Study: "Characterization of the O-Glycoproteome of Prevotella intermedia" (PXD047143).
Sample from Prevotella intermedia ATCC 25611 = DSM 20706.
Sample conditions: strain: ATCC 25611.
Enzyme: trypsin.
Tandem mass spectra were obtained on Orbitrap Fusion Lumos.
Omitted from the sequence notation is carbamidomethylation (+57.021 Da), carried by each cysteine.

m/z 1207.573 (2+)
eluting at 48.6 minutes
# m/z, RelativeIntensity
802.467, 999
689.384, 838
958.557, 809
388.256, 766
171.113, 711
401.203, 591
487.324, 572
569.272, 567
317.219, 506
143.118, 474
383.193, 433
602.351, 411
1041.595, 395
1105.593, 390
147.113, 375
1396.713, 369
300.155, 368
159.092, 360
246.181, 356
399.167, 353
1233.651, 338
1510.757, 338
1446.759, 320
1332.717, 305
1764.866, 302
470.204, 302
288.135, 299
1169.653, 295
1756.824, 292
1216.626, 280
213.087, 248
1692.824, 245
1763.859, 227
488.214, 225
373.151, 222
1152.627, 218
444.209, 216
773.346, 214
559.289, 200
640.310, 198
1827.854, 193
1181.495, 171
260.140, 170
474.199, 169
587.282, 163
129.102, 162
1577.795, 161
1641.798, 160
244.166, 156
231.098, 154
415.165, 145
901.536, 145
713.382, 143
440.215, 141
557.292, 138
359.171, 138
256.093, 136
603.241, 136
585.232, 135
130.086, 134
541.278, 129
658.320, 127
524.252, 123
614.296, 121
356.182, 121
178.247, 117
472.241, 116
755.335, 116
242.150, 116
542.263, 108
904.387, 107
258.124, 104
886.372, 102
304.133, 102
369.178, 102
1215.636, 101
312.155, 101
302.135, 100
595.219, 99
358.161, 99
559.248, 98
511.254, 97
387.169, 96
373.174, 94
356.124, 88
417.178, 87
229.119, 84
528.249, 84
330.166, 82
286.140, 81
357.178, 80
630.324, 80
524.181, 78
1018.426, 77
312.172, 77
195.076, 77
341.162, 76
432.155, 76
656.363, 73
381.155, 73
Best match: AVETWADMNYQM[Oxidation]GVLSDVAAVK
Estimated confidence: 99%
Modified residues: oxidation on M12
Formula: C105H164N26O35S2
Monoisotopic mass: 2413.1294 Da
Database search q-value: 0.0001
Order not shown by the fragments: A1-V2
Peaks accounted for: y1-H2O (129.102) | y1-NH3 (130.086) | a2 (143.118) | y1 (147.113) | Imm-W (159.092) | b2 (171.113) | ET-H2O internal (213.087) | VE internal (229.119) | ET internal (231.098) | VAA internal (242.150) | y2 (246.181) | WA internal (258.124) | TW-CO internal (260.140) | DVA internal (286.140) | TW internal (288.135) | b3 (300.155) | SDV internal (302.135) | M[Oxidation]GV internal (304.133) | VET-H2O internal (312.155) | y3 (317.219) | VET internal (330.166) | TWA-H2O internal (341.162) | DVAA internal (357.178) | TWA internal (359.171) | WAD internal (373.151) | SDVA internal (373.174) | b4-H2O (383.193) | y4 (388.256) | ETW-H2O internal (399.167) | b4 (401.203) | ETW internal (417.178) | ADMN internal (432.155) | TWAD internal (474.199) | y5 (487.324) | ETWA internal (488.214) | DMNY internal (524.181) | a5 (559.289) | b5-H2O (569.272) | b5 (587.282) | y6 (602.351) | a6 (630.324) | b6-H2O (640.310) | b6 (658.320) | y7 (689.384) | b7-H2O (755.335) | b7 (773.346) | y8 (802.467) | b8-H2O (886.372) | y9 (901.536) | b8 (904.387) | y10 (958.557) | b9 (1018.426) | y11-CH4SO (1041.595) | y11 (1105.593) | y12-CH4SO (1169.653) | b10 (1181.495) | y12-H2O (1215.636) | y12-NH3 (1216.626) | y12 (1233.651) | y13-CH4SO (1332.717) | y13 (1396.713) | y14-CH4SO (1446.759) | y14 (1510.757) | y15-CH4SO (1577.795) | y15 (1641.798) | y16-CH4SO (1692.824) | y16 (1756.824) | y17-CH4SO (1763.859) | y17-CH4SO isotope (1764.866) | y17 (1827.854)